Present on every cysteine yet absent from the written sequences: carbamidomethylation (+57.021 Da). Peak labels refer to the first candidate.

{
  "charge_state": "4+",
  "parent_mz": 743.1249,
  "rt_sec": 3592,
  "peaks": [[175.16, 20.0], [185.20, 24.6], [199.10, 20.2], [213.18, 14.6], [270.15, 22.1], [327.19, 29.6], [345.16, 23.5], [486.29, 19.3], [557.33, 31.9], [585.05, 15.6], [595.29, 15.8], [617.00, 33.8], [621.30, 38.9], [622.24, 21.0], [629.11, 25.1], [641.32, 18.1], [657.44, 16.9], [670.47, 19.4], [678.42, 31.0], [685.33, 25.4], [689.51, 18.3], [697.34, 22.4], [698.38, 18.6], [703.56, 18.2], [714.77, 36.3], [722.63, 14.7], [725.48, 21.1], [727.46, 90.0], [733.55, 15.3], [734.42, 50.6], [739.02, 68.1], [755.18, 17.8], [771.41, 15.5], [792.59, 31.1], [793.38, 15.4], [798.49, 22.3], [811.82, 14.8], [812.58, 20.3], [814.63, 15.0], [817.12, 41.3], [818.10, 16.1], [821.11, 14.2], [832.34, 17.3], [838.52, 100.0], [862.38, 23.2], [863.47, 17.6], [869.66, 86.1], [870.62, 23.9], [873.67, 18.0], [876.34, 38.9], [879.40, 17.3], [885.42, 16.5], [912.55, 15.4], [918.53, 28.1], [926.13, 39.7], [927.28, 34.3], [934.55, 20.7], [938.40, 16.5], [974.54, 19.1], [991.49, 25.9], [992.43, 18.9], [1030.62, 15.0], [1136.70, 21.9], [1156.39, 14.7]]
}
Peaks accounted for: y1 (175.16) | b2-H2O (199.10) | b3-H2O (327.19) | b3 (345.16) | b5 (595.29) | y10^2+ or y15^3+ (617.00) | y5 (621.30) | y5 iso1 (622.24) | y17^3+ (678.42) | y6 (734.42) | y20^3+ (792.59) | b14^2+ (811.82) | y7 (862.38) | b15^2+ (869.66) | b16^2+ (926.13) | b8 (938.40) | y8 (991.49)
Likeliest peptide: DTQIHLDDALRSQEDLKEQLAM[Oxidation]VER
Match confidence: 0.50
Next best: DTQLHLDDALRSQEDLKEQLAM[Oxidation]VER (confidence 0.50)
Mass alone cannot separate the I and L versions.
Observed mass: 2968.470 Da

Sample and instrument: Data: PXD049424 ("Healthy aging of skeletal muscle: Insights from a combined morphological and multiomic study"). Organism of origin: Homo sapiens. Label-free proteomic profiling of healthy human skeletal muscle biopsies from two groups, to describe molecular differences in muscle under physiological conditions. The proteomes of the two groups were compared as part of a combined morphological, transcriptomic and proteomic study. Recorded for this sample: material: skeletal muscle biopsy; clinical group: healthy (no neuromuscular disorder); extract: whole tissue protein lysate, tryptic digest. Protein cleavage by trypsin. Acquisition: HCD on Orbitrap Fusion Lumos. Fragment m/z values are accurate only to about 0.5.